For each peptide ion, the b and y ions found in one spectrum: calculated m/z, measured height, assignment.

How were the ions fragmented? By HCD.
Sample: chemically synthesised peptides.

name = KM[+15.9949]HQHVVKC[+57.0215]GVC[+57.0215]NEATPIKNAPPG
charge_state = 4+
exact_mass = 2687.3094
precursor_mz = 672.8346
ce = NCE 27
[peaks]
173.092: 0.44 <y2>; 270.145: 1.00 <y3>; 389.195: 0.06 <b6^2+>; 397.232: 0.69 <y8^2+>; 438.729: 0.06 <b7^2+>; 447.756: 0.12 <y9^2+>; 575.266: 0.50 <b14^3+>; 583.320: 0.12 <y6>
598.945: 0.56 <b15^3+>; 632.627: 0.44 <b16^3+>; 696.404: 0.06 <y7>; 740.852: 0.12 <b12^2+>; 777.382: 0.12 <b6>; 783.386: 0.12 <b20^3+>; 793.457: 0.94 <y8>; 797.874: 0.12 <b13^2+>
807.065: 0.50 <b21^3+>; 839.415: 0.12 <b22^3+>; 862.395: 0.12 <b14^2+>; 876.451: 0.06 <b7>; 894.504: 0.25 <y9>; 897.913: 0.31 <b15^2+>; 948.437: 0.31 <b16^2+>; 965.541: 0.06 <y10>
1053.506: 0.12 <b18^2+>

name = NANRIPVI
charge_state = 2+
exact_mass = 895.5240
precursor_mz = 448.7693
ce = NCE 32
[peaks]
132.102: 0.44 <y1>; 186.087: 0.12 <b2>; 228.619: 0.22 <b4^2+>; 231.170: 0.04 <y2>; 285.161: 0.17 <b5^2+>; 300.130: 0.01 <b3>; 328.223: 0.17 <y3>; 333.688: 0.28 <b6^2+>
383.222: 0.01 <b7^2+>; 441.307: 0.02 <y4>; 456.231: 0.77 <b4>; 569.315: 1.00 <b5>; 597.408: 0.07 <y5>; 666.368: 0.03 <b6>; 711.451: 0.45 <y6>; 765.437: 0.39 <b7>
782.488: 0.15 <y7>

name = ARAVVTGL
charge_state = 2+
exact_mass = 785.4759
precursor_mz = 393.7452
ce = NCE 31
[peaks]
132.102: 1.00 <y1>; 189.123: 0.91 <y2>; 228.146: 0.13 <b2>; 290.171: 0.18 <y3>; 299.183: 0.13 <b3>; 398.251: 0.65 <b4>; 497.319: 0.80 <b5>; 598.367: 0.48 <b6>
655.389: 0.70 <b7>

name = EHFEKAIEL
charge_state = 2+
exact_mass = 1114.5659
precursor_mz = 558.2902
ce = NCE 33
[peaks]
132.102: 0.40 <y1>; 261.145: 0.12 <y2>; 267.109: 1.00 <b2>; 371.680: 0.06 <b6^2+>; 414.177: 0.25 <b3>; 428.222: 0.12 <b7^2+>; 492.743: 0.10 <b8^2+>; 493.769: 0.35 <y8^2+>
543.220: 0.14 <b4>; 573.361: 0.15 <y5>; 671.315: 0.15 <b5>; 702.403: 0.14 <y6>; 742.352: 0.39 <b6>; 849.472: 0.36 <y7>; 855.436: 0.33 <b7>; 984.479: 0.11 <b8>

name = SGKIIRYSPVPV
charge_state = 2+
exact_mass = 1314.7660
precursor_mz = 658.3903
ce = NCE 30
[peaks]
215.139: 1.00 <y2>; 273.156: 0.02 <b3>; 386.240: 0.03 <b4>; 453.264: 0.03 <b8^2+>; 501.790: 0.09 <b9^2+>; 551.324: 0.14 <b10^2+>; 586.364: 0.01 <y10^2+>; 599.851: 0.04 <b11^2+>
817.457: 0.01 <y7>; 818.488: 0.01 <b7>; 905.520: 0.04 <b8>; 930.541: 0.03 <y8>; 1043.625: 0.03 <y9>; 1101.641: 0.61 <b10>

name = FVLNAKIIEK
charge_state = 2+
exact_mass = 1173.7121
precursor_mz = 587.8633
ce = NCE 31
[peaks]
147.113: 0.20 <y1>; 247.144: 0.75 <b2>; 276.155: 0.14 <y2>; 360.228: 0.07 <b3>; 389.239: 0.10 <y3>; 408.253: 0.09 <y7^2+>; 464.795: 0.83 <y8^2+>; 474.271: 0.12 <b4>
502.324: 0.09 <y4>; 514.329: 0.28 <y9^2+>; 545.308: 0.04 <b5>; 630.419: 0.12 <y5>; 673.403: 0.05 <b6>; 701.456: 0.15 <y6>; 786.487: 0.12 <b7>; 815.499: 0.55 <y7>
899.571: 0.07 <b8>; 928.583: 1.00 <y8>; 1027.651: 0.06 <y9>; 1028.614: 0.13 <b9>

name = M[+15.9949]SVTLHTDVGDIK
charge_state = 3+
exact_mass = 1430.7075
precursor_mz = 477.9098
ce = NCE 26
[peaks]
147.113: 0.20 <y1>; 235.075: 0.15 <b2>; 260.197: 1.00 <y2>; 334.143: 0.07 <b3>; 343.171: 0.04 <b6^2+>; 374.198: 0.02 <y7^2+>; 432.245: 0.09 <y4>; 442.727: 0.27 <y8^2+>
499.269: 0.17 <y9^2+>; 500.742: 0.02 <b9^2+>; 531.314: 0.11 <y5>; 548.275: 0.02 <b5>; 549.793: 0.56 <y10^2+>; 586.766: 0.08 <b11^2+>; 599.327: 0.27 <y11^2+>; 642.843: 0.28 <y12^2+>
646.341: 0.09 <y6>; 747.388: 0.21 <y7>; 884.447: 0.08 <y8>; 901.408: 0.02 <b8>; 997.531: 0.01 <y9>; 1172.525: 0.02 <b11>

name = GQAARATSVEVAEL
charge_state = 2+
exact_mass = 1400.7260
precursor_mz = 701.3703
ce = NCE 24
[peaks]
132.102: 0.04 <y1>; 186.087: 0.08 <b2>; 257.124: 0.06 <b3>; 261.145: 0.36 <y2>; 332.182: 0.32 <y3>; 421.728: 0.04 <b9^2+>; 431.250: 0.12 <y4>; 484.263: 0.05 <b5>
486.249: 0.77 <b10^2+>; 535.783: 1.00 <b11^2+>; 555.300: 0.05 <b6>; 560.293: 0.14 <y5>; 571.302: 0.81 <b12^2+>; 635.823: 0.60 <b13^2+>; 656.347: 0.16 <b7>; 659.361: 0.03 <y6>
743.379: 0.07 <b8>; 842.448: 0.43 <b9>; 971.490: 0.73 <b10>; 1070.559: 0.82 <b11>; 1074.579: 0.02 <y10>; 1141.596: 0.77 <b12>; 1145.616: 0.01 <y11>; 1216.653: 0.04 <y12>
1270.639: 0.06 <b13>